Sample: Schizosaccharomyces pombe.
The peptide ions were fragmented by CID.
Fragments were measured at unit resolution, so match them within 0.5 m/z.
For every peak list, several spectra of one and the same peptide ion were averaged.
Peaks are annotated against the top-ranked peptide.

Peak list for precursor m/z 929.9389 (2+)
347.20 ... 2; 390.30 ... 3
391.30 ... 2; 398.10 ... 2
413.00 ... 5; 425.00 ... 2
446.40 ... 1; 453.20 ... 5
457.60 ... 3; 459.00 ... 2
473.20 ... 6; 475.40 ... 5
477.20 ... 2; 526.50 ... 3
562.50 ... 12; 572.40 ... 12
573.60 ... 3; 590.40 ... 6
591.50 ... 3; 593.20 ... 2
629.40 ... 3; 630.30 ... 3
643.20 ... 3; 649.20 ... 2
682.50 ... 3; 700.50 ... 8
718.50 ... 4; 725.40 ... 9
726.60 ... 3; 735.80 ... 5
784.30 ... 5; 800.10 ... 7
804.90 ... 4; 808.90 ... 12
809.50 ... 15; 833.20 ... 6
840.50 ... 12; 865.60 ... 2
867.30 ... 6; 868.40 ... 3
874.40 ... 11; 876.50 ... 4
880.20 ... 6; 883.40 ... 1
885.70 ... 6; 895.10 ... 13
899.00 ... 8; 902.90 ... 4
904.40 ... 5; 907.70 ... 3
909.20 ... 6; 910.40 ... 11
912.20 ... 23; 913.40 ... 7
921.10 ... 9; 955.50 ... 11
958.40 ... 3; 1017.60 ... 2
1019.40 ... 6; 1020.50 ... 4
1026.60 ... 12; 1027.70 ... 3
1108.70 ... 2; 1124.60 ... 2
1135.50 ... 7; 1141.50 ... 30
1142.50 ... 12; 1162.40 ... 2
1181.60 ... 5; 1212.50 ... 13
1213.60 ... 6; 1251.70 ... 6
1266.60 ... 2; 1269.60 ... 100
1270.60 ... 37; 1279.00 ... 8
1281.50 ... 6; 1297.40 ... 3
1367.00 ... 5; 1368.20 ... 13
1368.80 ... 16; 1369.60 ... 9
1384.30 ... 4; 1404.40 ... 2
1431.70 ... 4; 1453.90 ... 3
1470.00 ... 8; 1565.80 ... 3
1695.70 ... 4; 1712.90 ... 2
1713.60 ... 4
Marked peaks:
b3 390.30
b4-18 473.20
y4 475.40
y5 or a5 562.50
b5-18 572.40
b5-18 M+1 573.60
b5 590.40
b5 M+1 591.50
b6-18 629.40
b7-18 700.50
b7 718.50
y6 725.40
y6 M+1 726.60
y15^2 808.90
y7 840.50
a9 876.50
b9 904.40
parent-18^2 921.10
y8 955.50
b10 1019.40
b10 M+1 1020.50
y9 1026.60
y9 M+1 1027.70
y10 1141.50
y10 M+1 1142.50
y11 1212.50
y11 M+1 1213.60
y12-18 1251.70
y12 1269.60
y12 M+1 1270.60
y13 1368.80
b16-17 1695.70
b16 1712.90
Candidate: LEFTVGADADDYSSLQK, probability 0.99
Modifications: none
Calculated monoisotopic mass: 1857.8632 Da
Explained intensity: 57%
Bonds covered: 12 of 16
Organism: Schizosaccharomyces pombe